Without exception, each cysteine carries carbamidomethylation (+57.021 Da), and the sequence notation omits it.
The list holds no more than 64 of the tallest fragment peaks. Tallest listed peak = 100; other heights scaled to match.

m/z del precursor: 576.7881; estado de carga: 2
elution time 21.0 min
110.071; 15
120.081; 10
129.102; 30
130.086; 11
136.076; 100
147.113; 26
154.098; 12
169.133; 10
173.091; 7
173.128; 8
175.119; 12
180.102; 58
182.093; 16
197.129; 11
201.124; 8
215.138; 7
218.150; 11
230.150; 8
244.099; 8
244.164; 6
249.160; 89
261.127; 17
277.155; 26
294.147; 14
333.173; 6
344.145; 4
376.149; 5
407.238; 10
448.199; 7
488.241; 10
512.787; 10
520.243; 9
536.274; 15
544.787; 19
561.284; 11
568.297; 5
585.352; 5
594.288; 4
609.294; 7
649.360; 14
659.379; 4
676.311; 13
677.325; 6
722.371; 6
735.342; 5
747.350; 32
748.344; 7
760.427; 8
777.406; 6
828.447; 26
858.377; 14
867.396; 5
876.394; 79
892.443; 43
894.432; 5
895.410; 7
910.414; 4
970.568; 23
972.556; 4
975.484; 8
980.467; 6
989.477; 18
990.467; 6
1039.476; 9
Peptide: LM[Oxidation]DQLELM[Oxidation]K - firm, 99%
Mods: oxidation on M2 and oxidation on M8
Molecular formula: C48H85N11O17S2
Mass error: +4.3 ppm
Explained intensity: 29%
Cleavages seen: 8 of 8
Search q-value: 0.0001
Measured neutral mass: 1151.562 Da
Fragment ions: 129.102: y1-H2O; 130.086: y1-NH3; 147.113: y1; 197.129: b2-CH4SO; 230.150: y2-CH4SO; 261.127: b2; 294.147: y2; 376.149: b3; 407.238: y3; 488.241: y8-CH4SO(2+); 520.243: y8(2+); 536.274: y4; 544.787: p-CH4SO(2+); 649.360: y5; 777.406: y6; 828.447: y7-CH4SO; 892.443: y7; 975.484: y8-CH4SO; 1039.476: y8

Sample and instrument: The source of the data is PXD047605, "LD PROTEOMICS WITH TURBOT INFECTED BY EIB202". The sample was taken from Scophthalmus maximus. Sample conditions: material: liver lipid droplets; time: 48 hours post-injection; treatment: PBS injection (control). The peptides result from digestion with trypsin. Tandem mass spectra were obtained on Q Exactive HF by means of HCD fragmentation.